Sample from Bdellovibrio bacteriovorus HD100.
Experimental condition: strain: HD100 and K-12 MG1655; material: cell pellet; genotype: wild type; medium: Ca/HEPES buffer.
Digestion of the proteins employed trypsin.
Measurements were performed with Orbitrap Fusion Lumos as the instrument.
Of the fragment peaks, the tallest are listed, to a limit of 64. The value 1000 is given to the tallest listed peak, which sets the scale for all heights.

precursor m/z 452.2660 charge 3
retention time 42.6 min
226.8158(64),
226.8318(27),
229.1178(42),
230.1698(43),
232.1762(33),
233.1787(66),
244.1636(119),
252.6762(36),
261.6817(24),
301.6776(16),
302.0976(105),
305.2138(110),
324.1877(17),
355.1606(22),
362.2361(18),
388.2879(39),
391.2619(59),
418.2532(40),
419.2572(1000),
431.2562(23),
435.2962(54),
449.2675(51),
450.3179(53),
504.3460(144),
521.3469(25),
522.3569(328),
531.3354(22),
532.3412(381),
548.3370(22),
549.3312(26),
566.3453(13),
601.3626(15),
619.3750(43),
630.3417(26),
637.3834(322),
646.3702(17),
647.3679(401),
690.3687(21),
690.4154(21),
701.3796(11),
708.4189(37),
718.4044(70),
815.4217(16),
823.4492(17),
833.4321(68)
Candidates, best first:
1) (+304.21)-NEVEGAK(+304.21) | 0.65
Observed mass: 1353.776 Da
Explained peaks: b1 = 419.2572 | b3 = 647.3679 | y2 = 522.3569 | y2-H2O = 504.3460 | cleaved tag = 305.2138 | b5 = 833.4321 | a1 = 391.2619 | a3 = 619.3750 | int EV = 229.1178 | y4 = 708.4189 | b3-NH3 = 630.3417 | y2²⁺ = 261.6817 | y4-H2O = 690.4154 | b5-H2O = 815.4217